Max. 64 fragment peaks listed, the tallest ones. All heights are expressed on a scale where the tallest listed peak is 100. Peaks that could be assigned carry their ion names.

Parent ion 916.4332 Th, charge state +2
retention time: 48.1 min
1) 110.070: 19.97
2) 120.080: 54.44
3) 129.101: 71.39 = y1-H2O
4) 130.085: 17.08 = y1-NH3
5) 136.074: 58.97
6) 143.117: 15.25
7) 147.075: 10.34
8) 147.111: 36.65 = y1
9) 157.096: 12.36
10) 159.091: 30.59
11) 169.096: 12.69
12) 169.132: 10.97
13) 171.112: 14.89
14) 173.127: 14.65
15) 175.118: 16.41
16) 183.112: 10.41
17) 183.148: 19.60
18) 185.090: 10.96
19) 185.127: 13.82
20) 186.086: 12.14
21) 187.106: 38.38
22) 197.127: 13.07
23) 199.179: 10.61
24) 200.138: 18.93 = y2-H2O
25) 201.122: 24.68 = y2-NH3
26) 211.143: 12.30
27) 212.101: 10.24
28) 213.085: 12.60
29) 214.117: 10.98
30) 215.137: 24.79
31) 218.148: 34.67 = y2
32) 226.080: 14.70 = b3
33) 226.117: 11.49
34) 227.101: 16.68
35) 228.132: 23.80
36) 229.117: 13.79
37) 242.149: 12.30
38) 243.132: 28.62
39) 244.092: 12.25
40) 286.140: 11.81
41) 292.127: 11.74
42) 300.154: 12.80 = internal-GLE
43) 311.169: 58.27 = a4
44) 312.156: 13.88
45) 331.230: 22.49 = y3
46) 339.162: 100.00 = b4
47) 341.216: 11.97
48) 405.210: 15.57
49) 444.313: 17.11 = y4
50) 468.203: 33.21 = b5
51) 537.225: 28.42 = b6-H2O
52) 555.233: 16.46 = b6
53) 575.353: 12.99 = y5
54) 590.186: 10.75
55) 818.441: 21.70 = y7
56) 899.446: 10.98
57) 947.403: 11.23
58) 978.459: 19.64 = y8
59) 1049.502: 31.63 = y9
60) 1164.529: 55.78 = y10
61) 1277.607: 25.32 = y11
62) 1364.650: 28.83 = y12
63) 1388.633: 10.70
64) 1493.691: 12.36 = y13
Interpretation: AN[Ammonia-loss]GLESLDAC[Carbamidomethyl]NEMLLAK (0.50)
Precursor neutral mass: 1830.852 Da

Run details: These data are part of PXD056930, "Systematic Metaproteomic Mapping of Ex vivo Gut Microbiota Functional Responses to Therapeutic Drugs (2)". Recorded for this sample: organism: human gut metagenome; material: feces (ex vivo cultured gut microbiota). Protease: trypsin. Spectra from Orbitrap Exploris 480, fragmentation method HCD.